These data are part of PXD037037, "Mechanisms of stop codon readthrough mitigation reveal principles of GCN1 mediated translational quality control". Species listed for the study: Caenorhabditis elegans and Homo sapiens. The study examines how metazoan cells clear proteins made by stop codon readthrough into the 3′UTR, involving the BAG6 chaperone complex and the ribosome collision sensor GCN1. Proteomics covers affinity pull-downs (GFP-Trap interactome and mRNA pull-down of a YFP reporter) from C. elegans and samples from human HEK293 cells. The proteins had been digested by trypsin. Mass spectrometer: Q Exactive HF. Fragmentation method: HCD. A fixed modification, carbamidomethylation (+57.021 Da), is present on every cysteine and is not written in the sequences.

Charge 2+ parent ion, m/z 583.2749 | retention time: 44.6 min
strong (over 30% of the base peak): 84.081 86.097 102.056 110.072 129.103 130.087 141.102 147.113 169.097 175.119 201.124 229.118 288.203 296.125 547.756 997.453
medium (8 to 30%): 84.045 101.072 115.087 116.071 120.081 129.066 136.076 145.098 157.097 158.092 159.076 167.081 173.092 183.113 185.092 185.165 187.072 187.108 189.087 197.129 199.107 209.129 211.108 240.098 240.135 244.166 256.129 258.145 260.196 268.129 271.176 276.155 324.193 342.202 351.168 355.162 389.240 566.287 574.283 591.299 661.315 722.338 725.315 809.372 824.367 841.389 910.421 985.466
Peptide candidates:
  APSTSMSDIEK: 99%
Mods: none
Elemental formula: C47H80N12O20S
Precursor error: +1.7 ppm
Backbone bonds with an ion: 9 of 10
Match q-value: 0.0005
Protein match: Sperm Specific Transcript (sst-20, Q9TXJ7)
Residues: 151-161
Measured neutral mass: 1164.535 Da
Stretches of unproven order: S7-D8
Peak labels: 147.113 -> y1 +K, 276.155 -> y2 +E, 389.240 -> y3 +I, 591.299 -> y5 +SD, 722.338 -> y6 +M, 809.372 -> y7 +S, 910.421 -> y8 +T, 997.453 -> y9 +S, 547.756 -> y10(2+) +P, 169.097 -> b2 +AP, 256.129 -> b3 +S, 129.103 -> y1-H2O, 130.087 -> y1-NH3, 258.145 -> y2-H2O, 141.102 -> a2, 84.045 -> imm(E-H2O), 84.081 -> imm(K-NH3), 86.097 -> imm(L/I), 102.056 -> imm(E)